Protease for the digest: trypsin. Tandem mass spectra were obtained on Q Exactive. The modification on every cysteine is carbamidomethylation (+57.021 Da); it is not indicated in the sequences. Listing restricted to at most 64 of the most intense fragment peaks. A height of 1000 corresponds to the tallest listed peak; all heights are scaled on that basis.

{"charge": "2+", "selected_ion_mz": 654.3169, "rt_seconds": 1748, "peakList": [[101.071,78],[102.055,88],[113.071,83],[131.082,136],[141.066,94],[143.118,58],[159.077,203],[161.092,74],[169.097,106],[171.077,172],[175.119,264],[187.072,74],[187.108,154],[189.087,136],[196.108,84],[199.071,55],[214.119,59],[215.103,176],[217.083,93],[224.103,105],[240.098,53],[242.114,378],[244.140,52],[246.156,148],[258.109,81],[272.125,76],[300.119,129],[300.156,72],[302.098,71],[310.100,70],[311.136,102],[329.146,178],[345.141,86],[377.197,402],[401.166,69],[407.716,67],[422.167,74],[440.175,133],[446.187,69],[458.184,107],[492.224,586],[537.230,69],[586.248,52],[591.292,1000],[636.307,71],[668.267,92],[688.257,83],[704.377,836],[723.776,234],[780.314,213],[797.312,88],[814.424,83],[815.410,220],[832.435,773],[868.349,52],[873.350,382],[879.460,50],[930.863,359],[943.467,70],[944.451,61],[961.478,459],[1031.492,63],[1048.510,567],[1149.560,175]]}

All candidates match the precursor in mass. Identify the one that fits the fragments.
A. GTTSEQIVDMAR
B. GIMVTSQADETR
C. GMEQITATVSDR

Candidate A, GTTSEQIVDMAR. Number of matched b and y ions: 11 for A, 2 for B and 2 for C.

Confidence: 99%
Assigned peaks: imm(Q) 101.07, imm(E) 102.06, a2 131.08, b2-H2O 141.07, b2 159.08, internal-TS-CO 161.09, internal-TS-H2O 171.08, y1 175.12, internal-VD-CO 187.11, internal-TS 189.09, internal-SE-H2O 199.07, internal-VD 215.10, internal-SE 217.08, internal-EQ-H2O 240.10, b3-H2O 242.11, y2 246.16, internal-EQ 258.11, b4-H2O 329.15, internal-SEQ 345.14, y3 377.20, y7-H2O(2+) 407.72, internal-TSEQ 446.19, b5-H2O 458.18, y4 492.22, b6-H2O 586.25, y5 591.29, y6 704.38, y7-H2O 814.42, y7-NH3 815.41, y7 832.44, y8-H2O 943.47, y8-NH3 944.45, y8 961.48, y9-NH3 1031.49, y9 1048.51, y10 1149.56